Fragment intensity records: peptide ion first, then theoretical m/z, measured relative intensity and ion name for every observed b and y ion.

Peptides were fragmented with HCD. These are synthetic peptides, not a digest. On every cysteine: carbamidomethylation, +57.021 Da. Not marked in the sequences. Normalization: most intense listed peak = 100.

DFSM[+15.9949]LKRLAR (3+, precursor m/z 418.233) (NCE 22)
258.174 2 y4++
263.103 7 b2
322.222 2 y5++
378.764 2 y6++
452.281 7 y7++
495.797 100 y8++
569.332 3 y9++

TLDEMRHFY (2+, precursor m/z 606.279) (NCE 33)
182.081 16 y1
215.139 16 b2
329.150 11 y2
330.166 5 b3
441.700 4 y6++
442.208 11 b7++
466.208 6 y3
499.213 8 y7++
515.742 5 b8++
555.755 11 y8++
622.310 6 y4
746.350 16 b6
753.350 25 y5
882.393 22 y6
883.409 38 b7
997.420 100 y7
1110.504 8 y8

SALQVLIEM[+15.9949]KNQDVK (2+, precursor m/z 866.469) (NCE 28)
147.113 50 y1
159.076 12 b2
246.181 100 y2
272.160 56 b3
361.208 25 y3
400.219 94 b4
489.267 6 y4
499.287 94 b5
603.310 38 y5
612.372 56 b6
725.456 31 b7
730.893 19 y12++
731.405 62 y6
743.882 25 b13++
787.435 25 y13++
854.498 12 b8
878.440 44 y7
1007.483 100 y8
1120.567 94 y9
1233.651 94 y10
1332.719 38 y11
1486.757 25 b13

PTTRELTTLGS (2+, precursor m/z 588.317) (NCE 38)
106.050 44 y1
163.071 53 y2
199.108 14 b2
276.155 9 y3
293.153 12 b5++
349.695 27 b6++
400.219 26 b7++
450.743 15 b8++
456.257 15 b4
489.267 1 y9++
585.299 22 b5
698.383 32 b6
799.431 41 b7
900.479 100 b8
977.526 10 y9
1013.563 15 b9
1070.584 8 b10
1078.574 14 y10